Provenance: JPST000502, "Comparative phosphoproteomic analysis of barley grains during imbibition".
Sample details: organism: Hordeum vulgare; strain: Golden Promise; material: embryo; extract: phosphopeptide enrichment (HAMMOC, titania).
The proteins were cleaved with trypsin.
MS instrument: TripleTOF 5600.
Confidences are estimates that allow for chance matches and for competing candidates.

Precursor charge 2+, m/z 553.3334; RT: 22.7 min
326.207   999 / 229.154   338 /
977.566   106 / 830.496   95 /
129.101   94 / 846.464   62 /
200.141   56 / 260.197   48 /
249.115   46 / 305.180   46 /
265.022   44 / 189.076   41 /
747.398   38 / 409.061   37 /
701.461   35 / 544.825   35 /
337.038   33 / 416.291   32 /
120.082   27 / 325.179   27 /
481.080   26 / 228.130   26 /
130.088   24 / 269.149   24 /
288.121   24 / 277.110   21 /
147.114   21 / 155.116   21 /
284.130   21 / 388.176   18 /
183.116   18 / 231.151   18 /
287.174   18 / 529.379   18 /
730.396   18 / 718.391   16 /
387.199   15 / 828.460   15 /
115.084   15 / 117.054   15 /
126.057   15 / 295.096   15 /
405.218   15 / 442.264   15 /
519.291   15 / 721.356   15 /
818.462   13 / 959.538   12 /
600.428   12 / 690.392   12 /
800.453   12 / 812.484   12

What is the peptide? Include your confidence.
KFETALGVLK [0.99]

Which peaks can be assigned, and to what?
120.082 (imm F), 129.101 (y1-H2O), 130.088 (y1-NH3), 147.114 (y1), 260.197 (y2), 387.199 (b3-H2O), 405.218 (b3), 416.291 (y4), 529.379 (y5), 544.825 (precursor-NH3²⁺), 690.392 (b6), 701.461 (y7), 747.398 (b7), 812.484 (y8-H2O), 828.460 (b8-H2O), 830.496 (y8), 846.464 (b8), 959.538 (b9), 977.566 (y9)

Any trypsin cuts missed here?
1; cleavage was missed after K1.

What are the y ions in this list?
y1, y2, y4, y5, y7, y8 and y9.

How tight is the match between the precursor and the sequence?
Calculation gives m/z 553.3344, hence an error of -1.9 ppm.